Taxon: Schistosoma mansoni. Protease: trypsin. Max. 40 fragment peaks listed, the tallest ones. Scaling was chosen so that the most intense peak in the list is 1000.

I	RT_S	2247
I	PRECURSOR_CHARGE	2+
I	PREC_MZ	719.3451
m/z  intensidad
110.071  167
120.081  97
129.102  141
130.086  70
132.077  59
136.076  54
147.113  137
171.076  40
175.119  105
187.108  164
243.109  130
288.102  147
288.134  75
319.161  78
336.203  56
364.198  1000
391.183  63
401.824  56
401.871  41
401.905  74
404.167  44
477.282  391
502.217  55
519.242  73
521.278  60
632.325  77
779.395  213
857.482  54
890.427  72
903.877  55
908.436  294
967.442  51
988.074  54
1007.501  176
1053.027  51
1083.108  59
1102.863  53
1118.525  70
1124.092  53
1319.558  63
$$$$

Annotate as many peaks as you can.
{"147.113": "y1 +K", "391.183": "y3 +DE", "519.242": "y4 +Q", "632.325": "y5 +I", "779.395": "y6 +F", "908.436": "y7 +E", "1007.501": "y8 +V", "129.102": "y1-H2O", "130.086": "y1-NH3", "502.217": "y4-NH3", "890.427": "y7-H2O", "171.076": "b2-H2O", "120.081": "Imm-F"}

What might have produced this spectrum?
STNQVEFIQDEK (confident)

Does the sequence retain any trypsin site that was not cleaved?
Missed sites: 0.

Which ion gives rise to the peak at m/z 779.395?
The peak at m/z 779.395 belongs to y6, i.e. the last 6 residues (FIQDEK), charge 1+.